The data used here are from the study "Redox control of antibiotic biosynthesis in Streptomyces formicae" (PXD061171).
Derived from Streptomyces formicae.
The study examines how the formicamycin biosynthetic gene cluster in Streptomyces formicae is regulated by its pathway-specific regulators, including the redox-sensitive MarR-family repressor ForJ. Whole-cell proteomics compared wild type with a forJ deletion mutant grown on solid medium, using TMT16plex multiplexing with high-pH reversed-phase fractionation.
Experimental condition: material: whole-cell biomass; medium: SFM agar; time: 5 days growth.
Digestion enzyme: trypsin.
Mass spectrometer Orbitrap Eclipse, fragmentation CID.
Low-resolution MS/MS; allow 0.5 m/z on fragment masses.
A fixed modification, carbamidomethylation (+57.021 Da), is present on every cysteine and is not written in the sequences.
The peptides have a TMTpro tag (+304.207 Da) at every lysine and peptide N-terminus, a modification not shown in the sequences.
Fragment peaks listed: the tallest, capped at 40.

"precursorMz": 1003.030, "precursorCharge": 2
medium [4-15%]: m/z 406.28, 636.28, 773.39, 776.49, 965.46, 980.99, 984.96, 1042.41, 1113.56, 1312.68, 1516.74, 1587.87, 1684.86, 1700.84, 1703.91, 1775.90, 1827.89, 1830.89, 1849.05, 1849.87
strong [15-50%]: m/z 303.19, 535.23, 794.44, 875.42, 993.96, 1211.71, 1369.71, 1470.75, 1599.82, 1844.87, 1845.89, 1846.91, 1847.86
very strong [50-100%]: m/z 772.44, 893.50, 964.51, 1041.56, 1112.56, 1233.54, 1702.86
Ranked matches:
#1 TETGTVAPGDALVADGAR | 99%
Modified residues: only the fixed ones
Chemical formula: C78[13C]7H142N22[15N]2O31
Monoisotopic mass: 2004.0448 Da
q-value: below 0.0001
Protein's organism: Streptomyces formicae
Observed mass: 2004.045 Da
Fragment matches: 303.19 is y3, 406.28 is b1, 535.23 is b2, 636.28 is b3, 772.44 is y8, 773.39 is y8 M+1, 776.49 is b5-H2O, 794.44 is b5, 875.42 is b6-H2O, 893.50 is b6, 964.51 is b7, 965.46 is b7 M+1, 993.96 is precursor-H2O++, 1041.56 is y11, 1042.41 is y11 M+1, 1112.56 is y12, 1113.56 is y12 M+1, 1211.71 is y13, 1233.54 is b10, 1312.68 is y14, 1369.71 is y15, 1470.75 is y16, 1516.74 is b13, 1587.87 is b14, 1599.82 is y17, 1684.86 is b15-H2O, 1702.86 is b15, 1703.91 is b15 M+1, 1830.89 is b17